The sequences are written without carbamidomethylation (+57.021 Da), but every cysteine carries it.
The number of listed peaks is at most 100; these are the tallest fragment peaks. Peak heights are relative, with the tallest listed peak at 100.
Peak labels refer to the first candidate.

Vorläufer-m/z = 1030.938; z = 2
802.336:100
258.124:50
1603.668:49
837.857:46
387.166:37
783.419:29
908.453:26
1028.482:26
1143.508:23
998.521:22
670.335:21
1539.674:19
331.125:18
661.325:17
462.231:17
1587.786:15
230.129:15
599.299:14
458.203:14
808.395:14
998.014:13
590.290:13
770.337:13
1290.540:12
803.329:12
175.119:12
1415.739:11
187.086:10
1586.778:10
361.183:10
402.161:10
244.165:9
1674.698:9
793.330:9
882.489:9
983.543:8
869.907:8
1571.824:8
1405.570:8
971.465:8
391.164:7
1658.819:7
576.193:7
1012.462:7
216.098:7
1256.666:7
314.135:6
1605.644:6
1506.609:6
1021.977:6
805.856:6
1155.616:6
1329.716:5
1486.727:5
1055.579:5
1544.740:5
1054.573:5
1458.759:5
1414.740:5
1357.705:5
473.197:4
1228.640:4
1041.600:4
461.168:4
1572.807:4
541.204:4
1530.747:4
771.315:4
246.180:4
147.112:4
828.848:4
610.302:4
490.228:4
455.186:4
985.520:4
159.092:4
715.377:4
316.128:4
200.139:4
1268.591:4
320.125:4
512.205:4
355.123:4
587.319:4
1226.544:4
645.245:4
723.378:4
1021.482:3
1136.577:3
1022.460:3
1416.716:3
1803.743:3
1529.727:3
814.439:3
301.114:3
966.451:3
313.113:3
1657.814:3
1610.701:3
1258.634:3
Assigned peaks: [(159.09, "immonium W"), (175.12, "y_1"), (230.13, "a_2"), (258.12, "b_2"), (314.14, "internal PTD"), (316.13, "internal WE"), (361.18, "y_3"), (387.17, "b_3"), (458.20, "b_4"), (461.17, "internal PTDM(ox)"), (462.23, "y_4"), (576.19, "internal PTDM(ox)N(deam)"), (590.29, "y_5"), (661.33, "y_6"), (770.34, "y_14-64^2"), (793.33, "y_14-18^2"), (802.34, "y_14^2"), (805.86, "y_15-64^2"), (808.40, "y_7"), (828.85, "y_15-18^2"), (837.86, "y_15^2"), (971.47, "y_8"), (1028.48, "y_9"), (1143.51, "y_10"), (1226.54, "y_11-64"), (1290.54, "y_11"), (1405.57, "y_12"), (1506.61, "y_13"), (1539.67, "y_14-64"), (1603.67, "y_14"), (1610.70, "y_15-64"), (1674.70, "y_15"), (1803.74, "y_16")]
Proposed peptides:
1) AWEAPTDM(ox)N(deam)GYFAQTGER (0.99)
PTMs: oxidation on M8 and deamidation on N9; Monoisotopic mass: 2059.8582 Da; Bond coverage: 15 of 17; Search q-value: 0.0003; Observed mass: 2059.861 Da

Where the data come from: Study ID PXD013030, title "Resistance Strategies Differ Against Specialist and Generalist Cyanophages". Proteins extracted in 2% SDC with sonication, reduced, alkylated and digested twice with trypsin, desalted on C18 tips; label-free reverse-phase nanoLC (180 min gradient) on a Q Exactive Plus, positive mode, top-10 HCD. Experimental condition: organism: Synechococcus; treatment: cyanophage infection. The digestion used trypsin. Acquired with HCD fragmentation.